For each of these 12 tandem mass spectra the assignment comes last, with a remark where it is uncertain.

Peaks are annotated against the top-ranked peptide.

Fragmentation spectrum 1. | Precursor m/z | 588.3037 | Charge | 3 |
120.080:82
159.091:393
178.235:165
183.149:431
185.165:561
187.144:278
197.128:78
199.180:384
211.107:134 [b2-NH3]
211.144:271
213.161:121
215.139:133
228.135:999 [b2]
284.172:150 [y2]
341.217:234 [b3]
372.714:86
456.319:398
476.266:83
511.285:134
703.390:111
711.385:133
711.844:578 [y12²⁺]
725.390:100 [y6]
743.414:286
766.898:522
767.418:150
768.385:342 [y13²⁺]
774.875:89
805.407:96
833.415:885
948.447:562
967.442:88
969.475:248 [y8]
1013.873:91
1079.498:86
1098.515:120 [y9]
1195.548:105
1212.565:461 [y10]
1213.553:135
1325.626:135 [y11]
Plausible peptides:
- VQLPINEN[Deamidated]EVDNIHK (prob. 90%)
- VQLPINENEVDN[Deamidated]IHK (prob. 5%)

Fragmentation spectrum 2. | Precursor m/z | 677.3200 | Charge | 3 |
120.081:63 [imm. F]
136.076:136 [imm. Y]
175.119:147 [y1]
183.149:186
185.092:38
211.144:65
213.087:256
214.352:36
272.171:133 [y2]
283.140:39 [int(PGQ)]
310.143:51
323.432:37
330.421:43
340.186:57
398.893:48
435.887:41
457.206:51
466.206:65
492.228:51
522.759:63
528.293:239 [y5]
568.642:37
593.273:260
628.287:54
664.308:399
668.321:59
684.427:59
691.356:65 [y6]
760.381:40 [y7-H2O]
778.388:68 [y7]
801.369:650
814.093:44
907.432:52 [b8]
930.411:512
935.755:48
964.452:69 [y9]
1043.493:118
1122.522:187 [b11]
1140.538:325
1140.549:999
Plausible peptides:
- YNTPGQFVSAGESYGQAPR as its M+1 isotope (prob. 90%)

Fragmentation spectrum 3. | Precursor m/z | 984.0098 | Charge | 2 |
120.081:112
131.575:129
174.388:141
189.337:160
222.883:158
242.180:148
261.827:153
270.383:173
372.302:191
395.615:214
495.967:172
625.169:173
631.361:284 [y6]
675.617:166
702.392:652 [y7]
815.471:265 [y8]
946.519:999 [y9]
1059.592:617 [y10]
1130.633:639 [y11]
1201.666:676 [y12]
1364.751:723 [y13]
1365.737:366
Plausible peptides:
- LDTSGQYAALMLASAGLQR as its M+1 isotope (prob. 90%)

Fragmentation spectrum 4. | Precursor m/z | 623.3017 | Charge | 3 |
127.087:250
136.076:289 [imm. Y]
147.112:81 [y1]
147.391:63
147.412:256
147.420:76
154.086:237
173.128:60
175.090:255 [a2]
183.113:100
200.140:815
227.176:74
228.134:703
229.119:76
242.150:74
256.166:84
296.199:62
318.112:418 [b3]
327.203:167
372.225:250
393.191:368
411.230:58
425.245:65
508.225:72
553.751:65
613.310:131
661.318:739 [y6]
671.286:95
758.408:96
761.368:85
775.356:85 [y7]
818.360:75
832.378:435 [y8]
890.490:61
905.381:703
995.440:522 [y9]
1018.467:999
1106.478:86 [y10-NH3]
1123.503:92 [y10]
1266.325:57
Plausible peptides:
- AMDLLSIQYGNPSNSEK as its M+1 isotope (prob. 90%)

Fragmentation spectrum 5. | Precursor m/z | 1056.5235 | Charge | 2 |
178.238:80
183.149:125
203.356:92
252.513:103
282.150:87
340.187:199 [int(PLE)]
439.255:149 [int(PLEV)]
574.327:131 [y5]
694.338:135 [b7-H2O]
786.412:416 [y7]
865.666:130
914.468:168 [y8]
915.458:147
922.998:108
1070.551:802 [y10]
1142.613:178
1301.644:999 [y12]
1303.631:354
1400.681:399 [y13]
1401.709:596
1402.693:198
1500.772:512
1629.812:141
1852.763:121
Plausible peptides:
- N[Deamidated]GTPLEVVC[Carbamidomethyl]AGVQPDNLATR (prob. 90%)

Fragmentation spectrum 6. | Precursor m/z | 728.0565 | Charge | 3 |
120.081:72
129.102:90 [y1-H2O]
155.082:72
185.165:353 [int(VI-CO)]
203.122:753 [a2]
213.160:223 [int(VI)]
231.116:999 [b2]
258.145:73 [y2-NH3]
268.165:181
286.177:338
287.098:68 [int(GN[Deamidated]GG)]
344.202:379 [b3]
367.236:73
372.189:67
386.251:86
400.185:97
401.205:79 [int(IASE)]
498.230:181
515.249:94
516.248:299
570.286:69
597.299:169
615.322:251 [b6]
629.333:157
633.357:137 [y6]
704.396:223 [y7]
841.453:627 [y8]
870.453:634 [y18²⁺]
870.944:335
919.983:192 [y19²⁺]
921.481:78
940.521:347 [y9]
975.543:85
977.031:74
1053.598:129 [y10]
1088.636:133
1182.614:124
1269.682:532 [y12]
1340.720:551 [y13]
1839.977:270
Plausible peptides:
- MVIVGN[Deamidated]GGIASEIVHATSGIQK (prob. 95%)

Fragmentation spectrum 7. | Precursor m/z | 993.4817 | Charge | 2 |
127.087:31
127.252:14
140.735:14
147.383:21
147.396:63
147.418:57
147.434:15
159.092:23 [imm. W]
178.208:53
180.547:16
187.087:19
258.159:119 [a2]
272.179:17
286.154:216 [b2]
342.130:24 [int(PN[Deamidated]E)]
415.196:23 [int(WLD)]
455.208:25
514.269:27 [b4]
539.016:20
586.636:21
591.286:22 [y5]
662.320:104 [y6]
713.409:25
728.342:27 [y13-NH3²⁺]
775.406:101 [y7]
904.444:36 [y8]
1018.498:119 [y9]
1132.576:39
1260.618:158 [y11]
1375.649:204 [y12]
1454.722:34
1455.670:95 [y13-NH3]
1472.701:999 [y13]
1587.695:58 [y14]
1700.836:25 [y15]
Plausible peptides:
- VWLDPN[Deamidated]EINEIANTNSR (prob. 98%)

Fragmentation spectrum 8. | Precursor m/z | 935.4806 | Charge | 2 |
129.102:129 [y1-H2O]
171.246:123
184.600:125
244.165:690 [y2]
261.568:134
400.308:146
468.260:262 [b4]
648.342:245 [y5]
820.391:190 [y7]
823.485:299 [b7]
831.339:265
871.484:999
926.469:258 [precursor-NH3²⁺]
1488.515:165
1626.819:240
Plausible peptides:
- RPVDNLKPEGDFEQPK as its M+1 isotope (prob. 90%)

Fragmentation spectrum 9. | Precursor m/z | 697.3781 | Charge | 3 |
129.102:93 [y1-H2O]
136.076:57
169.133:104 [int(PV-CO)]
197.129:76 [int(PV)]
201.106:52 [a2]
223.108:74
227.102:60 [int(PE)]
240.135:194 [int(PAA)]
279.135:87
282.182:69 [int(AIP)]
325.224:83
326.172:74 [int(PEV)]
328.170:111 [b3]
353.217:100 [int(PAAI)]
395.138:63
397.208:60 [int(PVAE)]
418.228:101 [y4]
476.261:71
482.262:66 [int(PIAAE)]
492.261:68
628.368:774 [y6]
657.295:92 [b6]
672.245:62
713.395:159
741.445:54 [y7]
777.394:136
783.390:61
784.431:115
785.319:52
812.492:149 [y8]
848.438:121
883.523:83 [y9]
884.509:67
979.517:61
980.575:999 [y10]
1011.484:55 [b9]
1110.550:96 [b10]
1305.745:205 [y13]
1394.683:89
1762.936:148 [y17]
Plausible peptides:
- MPVAEEKPEVPAAIPIAAEK (prob. 99%)

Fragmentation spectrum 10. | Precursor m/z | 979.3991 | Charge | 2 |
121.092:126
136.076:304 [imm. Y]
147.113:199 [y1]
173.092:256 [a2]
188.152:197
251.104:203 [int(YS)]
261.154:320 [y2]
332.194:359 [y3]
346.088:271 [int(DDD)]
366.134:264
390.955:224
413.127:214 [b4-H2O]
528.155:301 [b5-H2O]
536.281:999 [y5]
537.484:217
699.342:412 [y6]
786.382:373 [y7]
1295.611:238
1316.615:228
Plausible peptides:
- EADDDYSNNFSYGFANK as its M+1 isotope (prob. 90%)

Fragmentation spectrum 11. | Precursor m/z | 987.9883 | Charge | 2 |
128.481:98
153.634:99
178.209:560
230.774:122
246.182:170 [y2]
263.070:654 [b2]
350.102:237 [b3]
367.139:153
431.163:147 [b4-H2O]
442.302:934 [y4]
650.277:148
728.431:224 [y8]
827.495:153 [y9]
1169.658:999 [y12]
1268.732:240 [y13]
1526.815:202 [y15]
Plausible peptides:
- M[Oxidation]DSVEEVN[Deamidated]NIVGSAAPVVK (prob. 50%)
- M[Oxidation]DSVEEVNN[Deamidated]IVGSAAPVVK (prob. 45%)

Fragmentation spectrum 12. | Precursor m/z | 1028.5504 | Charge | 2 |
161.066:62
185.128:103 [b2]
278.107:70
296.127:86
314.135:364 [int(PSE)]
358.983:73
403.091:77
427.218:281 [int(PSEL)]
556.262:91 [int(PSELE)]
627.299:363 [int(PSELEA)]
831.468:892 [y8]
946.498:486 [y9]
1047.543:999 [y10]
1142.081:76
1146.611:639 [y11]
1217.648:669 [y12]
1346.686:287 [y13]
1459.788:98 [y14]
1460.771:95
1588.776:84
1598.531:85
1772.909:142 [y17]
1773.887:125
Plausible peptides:
- LAVPSELEAVTN[Deamidated]GTLANTVR (prob. 90%)

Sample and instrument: Species listed for the study: Spodoptera frugiperda and Trichoplusia ni. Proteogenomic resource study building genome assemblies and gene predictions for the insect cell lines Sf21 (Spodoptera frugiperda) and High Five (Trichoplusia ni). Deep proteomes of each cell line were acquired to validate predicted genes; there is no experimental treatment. For digestion, trypsin was used. The peak lists were processed by MaxQuant, which moves fragments of known charge to their 1+ m/z.